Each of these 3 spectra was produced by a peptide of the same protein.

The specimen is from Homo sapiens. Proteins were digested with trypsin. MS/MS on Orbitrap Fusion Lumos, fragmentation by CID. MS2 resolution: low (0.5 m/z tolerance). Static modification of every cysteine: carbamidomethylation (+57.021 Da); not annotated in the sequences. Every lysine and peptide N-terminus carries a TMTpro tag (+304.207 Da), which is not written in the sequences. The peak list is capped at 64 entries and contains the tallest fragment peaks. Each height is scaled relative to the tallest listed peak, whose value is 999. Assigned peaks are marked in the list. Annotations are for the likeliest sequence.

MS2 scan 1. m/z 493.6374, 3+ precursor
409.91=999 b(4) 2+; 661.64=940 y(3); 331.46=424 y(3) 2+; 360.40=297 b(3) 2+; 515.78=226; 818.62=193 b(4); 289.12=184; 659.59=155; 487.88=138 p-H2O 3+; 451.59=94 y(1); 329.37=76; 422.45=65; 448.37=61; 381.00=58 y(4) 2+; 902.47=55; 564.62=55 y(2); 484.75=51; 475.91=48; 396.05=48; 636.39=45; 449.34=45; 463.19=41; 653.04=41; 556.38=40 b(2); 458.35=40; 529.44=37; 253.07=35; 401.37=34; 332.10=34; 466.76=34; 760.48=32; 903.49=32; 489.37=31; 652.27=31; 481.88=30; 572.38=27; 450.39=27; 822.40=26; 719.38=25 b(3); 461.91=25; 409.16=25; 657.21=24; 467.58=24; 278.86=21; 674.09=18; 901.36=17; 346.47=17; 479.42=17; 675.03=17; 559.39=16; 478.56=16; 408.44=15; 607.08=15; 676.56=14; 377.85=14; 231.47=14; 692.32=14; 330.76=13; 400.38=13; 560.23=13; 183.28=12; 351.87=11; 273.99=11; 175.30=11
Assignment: NHYVPLK, fairly high, 95%

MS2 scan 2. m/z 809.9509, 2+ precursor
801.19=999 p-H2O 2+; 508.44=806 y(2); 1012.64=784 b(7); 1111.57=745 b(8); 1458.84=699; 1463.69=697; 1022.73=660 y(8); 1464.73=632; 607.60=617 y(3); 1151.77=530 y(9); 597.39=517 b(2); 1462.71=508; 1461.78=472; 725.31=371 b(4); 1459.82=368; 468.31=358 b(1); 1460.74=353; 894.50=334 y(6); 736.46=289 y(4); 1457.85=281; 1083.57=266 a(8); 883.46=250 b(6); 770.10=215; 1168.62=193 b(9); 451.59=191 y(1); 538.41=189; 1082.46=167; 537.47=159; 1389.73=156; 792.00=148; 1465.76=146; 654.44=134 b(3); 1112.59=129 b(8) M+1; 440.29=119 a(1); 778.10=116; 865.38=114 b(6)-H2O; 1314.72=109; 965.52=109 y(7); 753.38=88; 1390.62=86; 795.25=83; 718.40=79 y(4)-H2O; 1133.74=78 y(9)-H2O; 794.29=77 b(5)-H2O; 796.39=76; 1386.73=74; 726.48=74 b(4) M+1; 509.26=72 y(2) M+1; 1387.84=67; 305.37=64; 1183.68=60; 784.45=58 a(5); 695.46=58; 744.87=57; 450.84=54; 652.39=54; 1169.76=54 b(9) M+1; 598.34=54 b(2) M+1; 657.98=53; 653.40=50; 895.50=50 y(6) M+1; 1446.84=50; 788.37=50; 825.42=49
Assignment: YEGASAEVGK, high, 99%

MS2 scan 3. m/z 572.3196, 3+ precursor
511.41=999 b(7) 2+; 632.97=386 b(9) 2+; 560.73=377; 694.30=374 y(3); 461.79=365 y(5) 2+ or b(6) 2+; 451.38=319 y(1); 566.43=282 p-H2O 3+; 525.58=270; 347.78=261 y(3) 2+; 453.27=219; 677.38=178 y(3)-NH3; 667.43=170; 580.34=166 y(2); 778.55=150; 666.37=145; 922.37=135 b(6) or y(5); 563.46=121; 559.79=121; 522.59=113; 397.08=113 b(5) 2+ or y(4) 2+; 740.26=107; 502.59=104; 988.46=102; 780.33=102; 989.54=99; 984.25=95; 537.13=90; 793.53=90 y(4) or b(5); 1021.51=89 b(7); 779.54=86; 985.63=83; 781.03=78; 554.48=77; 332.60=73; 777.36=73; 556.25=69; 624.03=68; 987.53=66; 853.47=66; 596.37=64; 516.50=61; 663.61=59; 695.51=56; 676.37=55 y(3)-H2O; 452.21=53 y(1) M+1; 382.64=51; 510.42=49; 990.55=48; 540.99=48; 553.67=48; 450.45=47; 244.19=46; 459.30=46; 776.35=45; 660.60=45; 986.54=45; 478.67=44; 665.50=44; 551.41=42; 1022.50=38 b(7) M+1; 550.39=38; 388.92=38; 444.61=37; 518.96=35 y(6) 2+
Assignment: SSLSNEVNEK, high, 99%

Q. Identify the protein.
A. Uveal autoantigen with coiled-coil domains and ankyrin repeats (UACA, Q9BZF9).

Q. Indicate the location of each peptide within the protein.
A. YEGASAEVGK (553-562), SSLSNEVNEK (637-646), NHYVPLK (742-748).

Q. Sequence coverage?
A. They cover 27 of 1416 residues (2%).